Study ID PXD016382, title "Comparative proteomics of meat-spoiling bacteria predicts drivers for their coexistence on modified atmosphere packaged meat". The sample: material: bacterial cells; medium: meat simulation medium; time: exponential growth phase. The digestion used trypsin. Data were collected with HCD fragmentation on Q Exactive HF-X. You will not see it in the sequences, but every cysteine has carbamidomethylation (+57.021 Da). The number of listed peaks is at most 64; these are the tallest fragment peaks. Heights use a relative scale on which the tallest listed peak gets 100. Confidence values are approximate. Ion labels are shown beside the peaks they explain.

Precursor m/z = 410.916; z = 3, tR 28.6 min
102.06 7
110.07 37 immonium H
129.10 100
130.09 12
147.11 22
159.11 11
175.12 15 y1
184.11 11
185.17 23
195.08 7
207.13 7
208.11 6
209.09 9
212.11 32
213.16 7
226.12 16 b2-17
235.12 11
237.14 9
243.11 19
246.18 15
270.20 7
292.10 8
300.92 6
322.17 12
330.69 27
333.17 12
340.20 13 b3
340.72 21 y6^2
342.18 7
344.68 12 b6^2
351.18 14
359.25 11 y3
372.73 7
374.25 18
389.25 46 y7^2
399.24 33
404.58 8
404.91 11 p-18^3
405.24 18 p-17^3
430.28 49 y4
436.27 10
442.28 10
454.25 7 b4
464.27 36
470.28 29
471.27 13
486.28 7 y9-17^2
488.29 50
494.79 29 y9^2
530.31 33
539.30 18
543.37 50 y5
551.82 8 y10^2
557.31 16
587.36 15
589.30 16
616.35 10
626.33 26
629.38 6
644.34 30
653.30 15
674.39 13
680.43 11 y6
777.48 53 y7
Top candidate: KNPNPHLAIAR (90%)
Molecular formula: C54H91N19O14; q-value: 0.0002
Likely also present: RLEASSVNGAVK/3 at m/z 410.90, with y1 147.11, y2 246.18, b2 270.20, y4 374.25, b3 399.24, b4 470.28, y5 488.29, b5 557.31, y6 587.36, b6 644.34, y7 674.39